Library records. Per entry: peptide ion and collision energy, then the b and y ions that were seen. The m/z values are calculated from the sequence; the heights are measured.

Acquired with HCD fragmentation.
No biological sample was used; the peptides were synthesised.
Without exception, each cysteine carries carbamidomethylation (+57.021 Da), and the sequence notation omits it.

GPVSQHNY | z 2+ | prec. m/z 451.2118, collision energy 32
155.081 999 b(2)
182.081 180 y(1)
254.150 90 b(3)
296.124 100 y(2)
422.701 70 y(7) 2+
433.183 539 y(3)
648.274 549 y(5)
747.342 310 y(6)

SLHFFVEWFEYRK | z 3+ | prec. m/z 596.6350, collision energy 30
147.113 60 y(1)
201.123 60 b(2)
233.642 30 y(3) 2+
298.164 30 y(4) 2+
303.214 40 y(2)
338.182 470 b(3)
371.698 290 y(5) 2+
464.737 230 y(6) 2+
466.277 450 y(3)
485.251 230 b(4)
523.758 40 b(8) 2+
529.259 100 y(7) 2+
578.793 80 y(8) 2+
595.320 819 y(4)
597.293 140 b(9) 2+
632.319 380 b(5)
652.327 140 y(9) 2+
725.861 360 y(10) 2+
731.388 330 b(6)
742.388 999 y(5)
794.391 270 y(11) 2+
860.430 509 b(7)
928.468 440 y(6)
1046.509 110 b(8)
1057.510 170 y(7)
1156.579 80 y(8)
1303.647 70 y(9)

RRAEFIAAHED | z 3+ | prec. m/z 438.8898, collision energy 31
134.045 40 y(1)
257.148 40 b(4) 2+
263.087 30 y(2)
330.682 20 b(5) 2+
387.224 50 b(6) 2+
400.146 50 y(3)
422.743 280 b(7) 2+
458.262 999 b(8) 2+
471.183 10 y(4)
513.289 120 b(4)
526.791 240 b(9) 2+
542.221 30 y(5)
655.305 10 y(6)
844.479 10 b(7)
915.516 60 b(8)

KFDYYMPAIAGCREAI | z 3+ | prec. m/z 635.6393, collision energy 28
132.102 120 y(1)
203.139 50 y(2)
353.171 30 y(6) 2+
388.690 100 y(7) 2+
391.198 30 b(3)
424.686 40 b(6) 2+
445.232 60 y(8) 2+
473.212 110 b(7) 2+
488.283 60 y(4)
508.731 70 b(8) 2+
529.277 230 y(10) 2+
554.261 50 b(4)
565.273 30 b(9) 2+
600.792 20 b(10) 2+
648.313 140 y(5)
705.335 969 y(6)
717.324 230 b(5)
776.372 999 y(7)
848.365 619 b(6)
851.889 60 b(14) 2+
887.408 120 b(15) 2+
889.456 270 y(8)
960.493 100 y(9)
1016.455 699 b(8)
1057.546 120 y(10)
1129.539 100 b(9)
1200.576 10 b(10)

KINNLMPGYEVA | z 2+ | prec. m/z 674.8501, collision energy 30
189.123 400 y(2)
434.739 40 b(8) 2+
470.272 40 b(4)
516.271 60 b(9) 2+
583.356 230 b(5)
630.326 110 b(11) 2+
635.304 490 y(6)
714.397 999 b(6)
766.344 70 y(7)
868.471 350 b(8)
1031.534 270 b(9)
1160.577 829 b(10)
1220.598 200 y(11)

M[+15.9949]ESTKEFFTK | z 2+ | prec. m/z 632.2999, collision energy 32
147.113 979 y(1)
248.160 999 y(2)
277.085 490 b(2)
364.117 110 b(3)
395.229 360 y(3)
494.261 320 y(8) 2+
542.297 450 y(4)
671.340 430 y(5)
722.303 170 b(6)
799.435 260 y(6)
869.371 130 b(7)
900.483 360 y(7)
987.515 949 y(8)
1016.439 90 b(8)
1116.557 220 y(9)

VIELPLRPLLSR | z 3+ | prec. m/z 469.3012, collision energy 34
175.119 70 y(1)
213.160 100 b(2)
342.202 30 b(3)
427.782 10 y(7) 2+
476.309 290 y(8) 2+
532.851 350 y(9) 2+
585.372 100 y(5)
597.372 999 y(10) 2+
653.914 270 y(11) 2+

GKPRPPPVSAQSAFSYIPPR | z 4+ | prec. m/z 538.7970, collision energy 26
175.119 80 y(1)
185.116 90 y(3) 2+
186.124 60 b(2)
241.658 30 y(4) 2+
272.172 40 y(2)
323.190 10 y(5) 2+
365.722 10 b(7) 2+
366.706 20 y(6) 2+
369.224 999 y(3)
372.549 20 b(11) 3+
401.560 30 b(12) 3+
415.256 20 b(8) 2+
425.239 20 b(13) 3+
439.278 10 b(4)
440.240 30 y(7) 2+
458.772 20 b(9) 2+
482.309 330 y(4)
494.290 60 b(10) 2+
503.272 50 b(15) 3+
558.320 110 b(11) 2+
601.836 170 b(12) 2+
637.354 480 b(13) 2+
645.372 260 y(5)
662.338 30 y(12) 2+
710.888 160 b(14) 2+
732.404 360 y(6)
754.404 220 b(15) 2+
829.504 10 b(8)
835.936 210 b(16) 2+
879.472 150 y(7)
892.478 40 b(17) 2+
987.573 10 b(10)
1037.542 10 y(9)